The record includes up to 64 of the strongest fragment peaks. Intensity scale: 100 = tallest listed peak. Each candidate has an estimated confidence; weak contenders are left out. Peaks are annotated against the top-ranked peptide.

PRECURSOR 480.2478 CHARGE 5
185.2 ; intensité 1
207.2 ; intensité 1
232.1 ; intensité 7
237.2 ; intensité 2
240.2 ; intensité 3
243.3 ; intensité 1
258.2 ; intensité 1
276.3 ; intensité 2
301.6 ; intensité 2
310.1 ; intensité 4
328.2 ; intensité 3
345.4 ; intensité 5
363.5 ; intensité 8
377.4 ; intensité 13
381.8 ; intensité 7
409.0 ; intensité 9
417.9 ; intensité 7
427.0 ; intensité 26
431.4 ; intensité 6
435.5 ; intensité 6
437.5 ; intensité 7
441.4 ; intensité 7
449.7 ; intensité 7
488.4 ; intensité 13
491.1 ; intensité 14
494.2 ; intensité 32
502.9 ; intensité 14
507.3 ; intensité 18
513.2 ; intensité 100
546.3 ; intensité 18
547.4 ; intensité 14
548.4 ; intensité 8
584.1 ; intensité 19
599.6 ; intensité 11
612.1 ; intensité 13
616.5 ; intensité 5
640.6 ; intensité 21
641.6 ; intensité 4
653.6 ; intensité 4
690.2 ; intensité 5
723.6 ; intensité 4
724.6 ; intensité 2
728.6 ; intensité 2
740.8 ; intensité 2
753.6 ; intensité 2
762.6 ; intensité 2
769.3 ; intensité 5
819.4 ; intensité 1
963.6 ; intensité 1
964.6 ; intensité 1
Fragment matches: 232.1 y2 | 427.0 y7^2 | 584.1 y10^2 | 640.6 y11^2 | 690.2 y12^2 | 494.2 y13^3 | 513.2 y14^3 | 546.3 y15^3 | 599.6 y16^3 | 488.4 b4 | 381.8 b6^2 | 431.4 b7^2 | 616.5 b11^2 | 507.3 y14-18^3 or y14-17^3
ID: FKDPNC(+57.02)VGTVLASRPH(+57.02)TLDGR
Chance of being right: 40%
Other contenders: FKDPNC(+57.02)VGTVLASRPHTLD(+57.02)GR (confidence 30%); other (confidence 30%)
Measured neutral mass: 2396.203 Da

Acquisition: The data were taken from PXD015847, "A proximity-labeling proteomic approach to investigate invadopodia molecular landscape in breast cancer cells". Source species: Homo sapiens. Sample conditions: strain: MDA-MB-231; material: cells; extract: avidin pulldown of biotinylated proteins. Proteolytic enzyme: trypsin. Recorded on LTQ Orbitrap Velos. The fragment scans are low resolution (about ±0.5 m/z).